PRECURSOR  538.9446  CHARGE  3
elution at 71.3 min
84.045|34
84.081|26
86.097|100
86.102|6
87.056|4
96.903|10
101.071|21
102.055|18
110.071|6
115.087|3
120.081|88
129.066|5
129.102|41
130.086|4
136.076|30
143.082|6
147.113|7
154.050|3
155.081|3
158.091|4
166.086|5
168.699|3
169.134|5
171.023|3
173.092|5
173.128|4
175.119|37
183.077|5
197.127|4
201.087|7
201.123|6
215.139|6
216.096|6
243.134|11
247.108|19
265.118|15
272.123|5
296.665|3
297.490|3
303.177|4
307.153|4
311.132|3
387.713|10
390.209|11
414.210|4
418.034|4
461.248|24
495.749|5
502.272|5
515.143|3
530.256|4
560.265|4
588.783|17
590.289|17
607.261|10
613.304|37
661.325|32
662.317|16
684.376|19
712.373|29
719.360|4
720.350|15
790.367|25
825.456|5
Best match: GRAEAQVLEAEASQR (high)
Elemental formula: C65H111N23O25 | Calculated monoisotopic mass: 1613.8121 Da | Backbone bonds with an ion: 10 of 14 | Observed mass: 1613.812 Da | Order not shown by the fragments: G1-E4, A5-Q6
Peak annotations:
84.045|34 "imm(E-H2O)"
84.081|26 "unassigned"
86.097|100 "imm(L/I)"
86.102|6 "unassigned"
87.056|4 "unassigned"
96.903|10 "unassigned"
101.071|21 "imm(Q)"
102.055|18 "imm(E)"
110.071|6 "unassigned"
115.087|3 "unassigned"
120.081|88 "unassigned"
129.066|5 "unassigned"
129.102|41 "unassigned"
130.086|4 "unassigned"
136.076|30 "unassigned"
143.082|6 "unassigned"
147.113|7 "unassigned"
154.050|3 "unassigned"
155.081|3 "unassigned"
158.091|4 "y1-NH3"
166.086|5 "unassigned"
168.699|3 "unassigned"
169.134|5 "unassigned"
171.023|3 "unassigned"
173.092|5 "unassigned"
173.128|4 "unassigned"
175.119|37 "y1"
183.077|5 "unassigned"
197.127|4 "unassigned"
201.087|7 "unassigned"
201.123|6 "unassigned"
215.139|6 "unassigned"
216.096|6 "unassigned"
243.134|11 "unassigned"
247.108|19 "unassigned"
265.118|15 "unassigned"
272.123|5 "internal AEA"
296.665|3 "unassigned"
297.490|3 "unassigned"
303.177|4 "y2"
307.153|4 "b6++"
311.132|3 "unassigned"
387.713|10 "unassigned"
390.209|11 "y3"
414.210|4 "b4"
418.034|4 "unassigned"
461.248|24 "y4"
495.749|5 "unassigned"
502.272|5 "unassigned"
515.143|3 "unassigned"
530.256|4 "unassigned"
560.265|4 "unassigned"
588.783|17 "unassigned"
590.289|17 "y5"
607.261|10 "unassigned"
613.304|37 "b6"
661.325|32 "y6"
662.317|16 "unassigned"
684.376|19 "a7"
712.373|29 "b7"
719.360|4 "unassigned"
720.350|15 "unassigned"
790.367|25 "y7"
825.456|5 "b8"

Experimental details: Taxonomy: Phormidium sp. OSCR. Sample conditions: material: cell pellet; treatment: 13C-bicarbonate (2% 13C); setting: stirred photobioreactor, 16:8 h light:dark. Peptides were produced with trypsin as the protease. Acquisition: HCD on Q Exactive.